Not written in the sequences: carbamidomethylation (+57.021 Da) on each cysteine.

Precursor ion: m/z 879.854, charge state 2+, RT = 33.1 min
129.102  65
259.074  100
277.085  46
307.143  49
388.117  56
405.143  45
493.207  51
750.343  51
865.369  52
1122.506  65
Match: EM[Oxidation]ECAGTVDGSIDACK
Est. probability: 0.90
Molecular formula: C67H111N19O30S3
Calculated monoisotopic mass: 1757.6906 Da
Intensity explained: 92%
Organism: Equus caballus
Labelled peaks: 129.10 y1-H2O | 259.07 b2-H2O | 277.09 b2 | 307.14 y2 | 388.12 b3-H2O | 493.21 y4 | 750.34 y7 | 865.37 y8 | 1122.51 y11

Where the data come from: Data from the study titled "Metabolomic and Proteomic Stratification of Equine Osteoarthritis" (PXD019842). Organism of origin: Equus caballus. Recorded for this sample: material: synovial fluid; extract: ProteoMiner depleted. The proteins had been digested by trypsin. MS/MS acquired on Q Exactive.